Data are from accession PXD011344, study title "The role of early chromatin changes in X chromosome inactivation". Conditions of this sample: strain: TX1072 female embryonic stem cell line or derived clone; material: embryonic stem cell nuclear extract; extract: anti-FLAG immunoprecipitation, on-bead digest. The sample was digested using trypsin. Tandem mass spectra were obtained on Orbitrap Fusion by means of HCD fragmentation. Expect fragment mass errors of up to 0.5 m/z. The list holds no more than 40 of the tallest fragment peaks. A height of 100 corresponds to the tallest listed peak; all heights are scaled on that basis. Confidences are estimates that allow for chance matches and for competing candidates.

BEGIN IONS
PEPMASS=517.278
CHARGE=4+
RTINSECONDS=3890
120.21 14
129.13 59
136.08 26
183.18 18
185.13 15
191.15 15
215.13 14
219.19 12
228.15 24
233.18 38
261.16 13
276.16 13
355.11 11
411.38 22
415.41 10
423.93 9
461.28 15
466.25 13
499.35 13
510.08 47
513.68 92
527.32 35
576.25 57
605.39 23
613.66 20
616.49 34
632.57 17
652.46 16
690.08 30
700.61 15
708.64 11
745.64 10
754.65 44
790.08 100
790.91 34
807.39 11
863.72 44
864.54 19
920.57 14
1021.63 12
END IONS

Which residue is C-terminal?
It is arginine (R).

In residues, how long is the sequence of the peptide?
It has 18 residues.

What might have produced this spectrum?
AGVLFAEDQAKDLLEKYR (almost certain, 99%)

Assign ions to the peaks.
- 790.08: y13 2+
- 129.13: b2
- 576.25: y14 3+
- 754.65: y12 2+
- 863.72: y14 2+
- 527.32: y13 3+
- 690.08: y11 2+
- 136.08: immonium Y
- 228.15: b3
- 411.38: y6 2+
- 632.57: y10 2+
- 120.21: immonium F
- 466.25: y3
- 708.64: y5

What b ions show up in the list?
b2 and b3.

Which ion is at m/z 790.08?
The ion at m/z 790.08 is y13 2+, corresponding to the last 13 residues (AEDQAKDLLEKYR), charge 2+.